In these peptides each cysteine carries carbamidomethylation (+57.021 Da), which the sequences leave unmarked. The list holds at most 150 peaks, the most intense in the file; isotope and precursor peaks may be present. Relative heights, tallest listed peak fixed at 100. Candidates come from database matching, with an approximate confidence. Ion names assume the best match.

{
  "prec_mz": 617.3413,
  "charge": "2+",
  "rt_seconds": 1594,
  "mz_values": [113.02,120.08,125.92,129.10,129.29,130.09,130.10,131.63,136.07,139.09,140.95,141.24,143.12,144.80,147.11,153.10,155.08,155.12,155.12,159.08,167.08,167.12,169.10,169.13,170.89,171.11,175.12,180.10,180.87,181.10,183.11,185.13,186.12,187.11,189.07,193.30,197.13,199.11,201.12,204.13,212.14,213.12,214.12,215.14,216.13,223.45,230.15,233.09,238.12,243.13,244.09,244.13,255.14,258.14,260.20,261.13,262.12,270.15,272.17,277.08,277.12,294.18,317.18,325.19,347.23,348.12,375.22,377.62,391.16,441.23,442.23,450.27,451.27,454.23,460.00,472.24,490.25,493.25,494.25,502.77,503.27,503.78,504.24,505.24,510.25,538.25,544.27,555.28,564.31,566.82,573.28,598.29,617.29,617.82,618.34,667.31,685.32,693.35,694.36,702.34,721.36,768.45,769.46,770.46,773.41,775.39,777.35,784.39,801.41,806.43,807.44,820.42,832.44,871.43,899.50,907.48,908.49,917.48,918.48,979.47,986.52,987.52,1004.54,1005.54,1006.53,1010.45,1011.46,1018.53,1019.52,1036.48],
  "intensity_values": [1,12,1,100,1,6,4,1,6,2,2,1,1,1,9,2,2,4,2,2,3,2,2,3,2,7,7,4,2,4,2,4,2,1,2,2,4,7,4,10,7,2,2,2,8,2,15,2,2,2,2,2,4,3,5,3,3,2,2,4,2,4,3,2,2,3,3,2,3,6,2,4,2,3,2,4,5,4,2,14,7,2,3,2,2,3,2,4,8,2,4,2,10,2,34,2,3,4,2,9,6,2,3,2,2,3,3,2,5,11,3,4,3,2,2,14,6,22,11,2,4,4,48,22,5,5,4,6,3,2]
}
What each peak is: 129.10 is y1-H2O, 1004.54 is y9, 1005.54 is y9 isotope, 230.15 is b2, 907.48 is y8, 502.77 is y9 2+, 120.08 is imm(F), 806.43 is y7, 204.13 is y2, 147.11 is y1, 702.34 is internal-PTLENF, 564.31 is y5, 503.27 is y9 2+ isotope, 212.14 is b2-H2O, 130.09 is y1-NH3, 908.49 is y8 isotope, 441.23 is internal-PTLE, 1006.53 is y9 2nd isotope, 130.10 is y1-H2O isotope, 450.27 is y4, 555.28 is internal-PTLEN, 986.52 is y9-H2O, 987.52 is y9-H2O isotope, 693.35 is y6, 807.44 is y7 isotope, 391.16 is internal-ENF, 504.24 is internal-LENF, 694.36 is y6 isotope, 186.12 is y2-H2O, 503.78 is y9 2+ 2nd isotope, 442.23 is internal-PTLE isotope, 566.82 is y10 2+, 213.12 is b2-NH3, 187.11 is y2-NH3
Likeliest peptide: TKPTLENFVGK
Certainty: 99%
Chemical formula: C56H92N14O17 | Calculated mass: 1232.6765 Da | Share of listed intensity explained: 51% | Source protein: alpha-L-rhamnosidase (Fjoh_4080, A5FCI1) | Residues: 444-454 | Species: Flavobacterium johnsoniae | Stretches of unproven order: F8-V9
Apparently also in the isolation window: SKTPVLDNFGR (2+), giving 175.12 is y1, 216.13 is b2, 317.18 is b3, 493.25 is y4, 721.36 is y6, 820.42 is y7, 917.48 is y8, 1018.53 is y9

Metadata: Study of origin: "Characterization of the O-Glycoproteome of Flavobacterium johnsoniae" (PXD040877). The analysed material came from Flavobacterium johnsoniae UW101. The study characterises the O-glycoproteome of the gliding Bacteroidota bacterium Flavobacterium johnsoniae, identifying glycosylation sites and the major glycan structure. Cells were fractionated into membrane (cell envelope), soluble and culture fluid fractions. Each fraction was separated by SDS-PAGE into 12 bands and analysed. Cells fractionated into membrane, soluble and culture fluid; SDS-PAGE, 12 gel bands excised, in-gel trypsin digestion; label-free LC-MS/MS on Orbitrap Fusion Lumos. Experimental condition: strain: UW101; material: soluble fraction; extract: SDS-PAGE gel bands, trypsin digest. The enzyme used for digestion was trypsin. Measured on Orbitrap Fusion Lumos.